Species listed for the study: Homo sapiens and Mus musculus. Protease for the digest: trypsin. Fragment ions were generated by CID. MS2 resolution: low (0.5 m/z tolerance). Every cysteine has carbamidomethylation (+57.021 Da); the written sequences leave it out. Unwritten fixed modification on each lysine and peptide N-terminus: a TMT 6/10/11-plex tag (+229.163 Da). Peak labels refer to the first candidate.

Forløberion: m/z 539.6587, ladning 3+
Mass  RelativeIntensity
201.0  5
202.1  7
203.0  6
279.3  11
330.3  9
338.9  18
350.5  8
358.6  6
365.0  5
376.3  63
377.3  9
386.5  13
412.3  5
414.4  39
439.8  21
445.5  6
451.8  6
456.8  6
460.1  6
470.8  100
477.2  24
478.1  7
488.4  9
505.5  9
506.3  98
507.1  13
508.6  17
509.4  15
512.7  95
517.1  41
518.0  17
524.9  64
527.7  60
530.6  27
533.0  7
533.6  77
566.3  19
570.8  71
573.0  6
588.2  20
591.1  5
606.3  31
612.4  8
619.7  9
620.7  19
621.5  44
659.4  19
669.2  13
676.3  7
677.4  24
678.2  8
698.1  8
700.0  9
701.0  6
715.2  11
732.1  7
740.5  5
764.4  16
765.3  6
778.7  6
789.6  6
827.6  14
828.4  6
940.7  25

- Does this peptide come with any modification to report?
  No, there is none to report.

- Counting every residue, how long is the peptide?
  Number of residues: 10.

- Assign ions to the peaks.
  470.8 b6(2+) | 506.3 b7(2+) | 533.6 precursor-18(3+) | 570.8 b8(2+) | 376.3 y1 | 621.5 b9(2+) | 414.4 b5(2+) or a2 | 606.3 y3 | 940.7 b6 | 677.4 y4 | 477.2 y2 | 588.2 y8(2+) or y3-18 | 659.4 y4-18 | 827.6 b5 | 377.3 y1 13C | 678.2 y4 13C | 612.4 b9-18(2+) | 478.1 y2 13C

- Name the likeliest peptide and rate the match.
  VLQEQIAETK (99%)

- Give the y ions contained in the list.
  y1, y2, y3 and y4.

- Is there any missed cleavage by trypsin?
  None were missed.

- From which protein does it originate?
  GRIP and coiled-coil domain-containing protein 1 (Gcc1, Q9D4H2, Mus musculus), residues 217 to 226.

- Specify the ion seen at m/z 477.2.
  You are looking at y2 at m/z 477.2, which corresponds to the last 2 residues (TK), charge 1+.